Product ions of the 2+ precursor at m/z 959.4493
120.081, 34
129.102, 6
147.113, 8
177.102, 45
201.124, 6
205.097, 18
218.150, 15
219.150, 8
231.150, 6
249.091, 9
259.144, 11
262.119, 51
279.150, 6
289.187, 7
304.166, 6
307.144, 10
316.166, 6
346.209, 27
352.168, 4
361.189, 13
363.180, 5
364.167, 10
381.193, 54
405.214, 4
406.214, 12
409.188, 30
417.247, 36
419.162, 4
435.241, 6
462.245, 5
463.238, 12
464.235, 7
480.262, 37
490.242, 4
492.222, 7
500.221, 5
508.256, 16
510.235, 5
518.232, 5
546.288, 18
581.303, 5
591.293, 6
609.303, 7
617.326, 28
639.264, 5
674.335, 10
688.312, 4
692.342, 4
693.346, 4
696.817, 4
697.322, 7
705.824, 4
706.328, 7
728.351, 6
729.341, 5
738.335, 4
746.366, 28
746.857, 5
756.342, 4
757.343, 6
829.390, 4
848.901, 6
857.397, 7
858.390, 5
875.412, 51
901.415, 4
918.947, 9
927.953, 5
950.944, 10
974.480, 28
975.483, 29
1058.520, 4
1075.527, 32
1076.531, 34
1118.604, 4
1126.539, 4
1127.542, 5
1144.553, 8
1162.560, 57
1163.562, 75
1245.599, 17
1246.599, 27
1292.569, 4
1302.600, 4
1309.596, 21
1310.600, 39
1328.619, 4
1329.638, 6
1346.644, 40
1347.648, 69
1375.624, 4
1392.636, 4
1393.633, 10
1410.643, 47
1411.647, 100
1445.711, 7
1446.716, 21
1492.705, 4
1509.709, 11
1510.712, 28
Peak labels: 147.113: y(1), 218.150: y(2), 289.187: y(3), 346.209: y(4), 417.247: y(5), 546.288: y(6), 617.326: y(7), 746.366: y(8), 875.412: y(9), 974.480: y(10), 1075.527: y(11), 1162.560: y(12), 1309.596: y(13), 1410.643: y(14), 705.824: y(14)++, 1509.709: y(15), 857.397: y(17)++, 205.097: b(2), 262.119: b(3), 409.188: b(4), 508.256: b(5), 609.303: b(6), 756.342: b(7), 129.102: y(1)-H2O, 201.124: y(2)-NH3, 728.351: y(8)-H2O, 729.341: y(8)-NH3, 858.390: y(9)-NH3, 1144.553: y(12)-H2O, 1245.599: y(13)-CH4SO, 1292.569: y(13)-NH3, 1346.644: y(14)-CH4SO, 1392.636: y(14)-H2O, 696.817: y(14)-H2O++, 1445.711: y(15)-CH4SO, 490.242: b(5)-H2O, 591.293: b(6)-H2O, 692.342: b(7)-CH4SO, 738.335: b(7)-H2O, 177.102: a(2), 381.193: a(4), 480.262: a(5), 950.944: p-NH3++, 249.091: TM(+15.99) internal, 304.166: GFV internal, 352.168: FGF internal, 405.214: GFVT internal, 120.081: imm(F), 975.483: y(10) M+1, 1076.531: y(11) M+1, 1163.562: y(12) M+1
Candidates, best first:
  GFGFVTM(+15.99)STVEEAEAGAAK (99%)
Calculated monoisotopic mass: 1916.8826 Da
Mass error: +0.8 ppm
Intensity explained: 65%
Bonds covered: 17 of 18
Order taken from the database: G1-F2

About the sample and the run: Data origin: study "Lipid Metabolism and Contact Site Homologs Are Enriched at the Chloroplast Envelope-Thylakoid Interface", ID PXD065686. Material from Lathyrus oleraceus was analysed. Recorded for this sample: material: chloroplast membrane fraction; extract: sucrose gradient membrane fraction, in-gel tryptic digest. Protease: trypsin. These spectra were measured on Orbitrap Eclipse.